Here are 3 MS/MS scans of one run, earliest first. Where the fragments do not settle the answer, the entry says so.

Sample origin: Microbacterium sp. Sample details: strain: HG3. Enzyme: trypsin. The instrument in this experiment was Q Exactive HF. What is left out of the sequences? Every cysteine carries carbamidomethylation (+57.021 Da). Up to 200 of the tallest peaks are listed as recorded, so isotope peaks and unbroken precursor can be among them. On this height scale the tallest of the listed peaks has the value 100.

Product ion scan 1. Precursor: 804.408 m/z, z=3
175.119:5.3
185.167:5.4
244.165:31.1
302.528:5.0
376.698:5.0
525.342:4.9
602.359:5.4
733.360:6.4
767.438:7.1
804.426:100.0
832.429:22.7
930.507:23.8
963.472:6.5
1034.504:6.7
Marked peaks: 244.17 [y2], 525.34 [y5], 733.36 [b6], 767.44 [y8], 832.43 [b7], 930.51 [y9], 963.47 [b8], 1034.50 [b9]
Assignment: RENAYVVMASSSSVYGANPALPK, 90%
PTMs: none

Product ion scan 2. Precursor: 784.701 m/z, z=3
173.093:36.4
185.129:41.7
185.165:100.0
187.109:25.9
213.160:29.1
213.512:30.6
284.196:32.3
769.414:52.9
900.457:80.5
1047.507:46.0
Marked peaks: 173.09 [b2], 185.17 [internal-LV-CO], 213.16 [internal-LV], 769.41 [y7], 900.46 [y8], 1047.51 [y9]
Assignment: TAGDLVEATSDTGSFMSFSSTLK, 60%

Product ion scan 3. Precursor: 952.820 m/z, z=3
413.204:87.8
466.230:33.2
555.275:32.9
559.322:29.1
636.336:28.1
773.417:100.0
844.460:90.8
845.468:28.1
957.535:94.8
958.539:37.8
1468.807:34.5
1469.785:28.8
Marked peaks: 413.20 [internal-PSLD], 466.23 [b5-H2O], 555.28 [b6], 559.32 [y5], 636.34 [b7-H2O], 773.42 [y7], 844.46 [y8], 845.47 [y8 13C], 957.54 [y9], 958.54 [y9 13C], 1468.81 [y14]
Assignment: EGSPIAVGTDSLSSSPSLDVLADVAELAR, 60%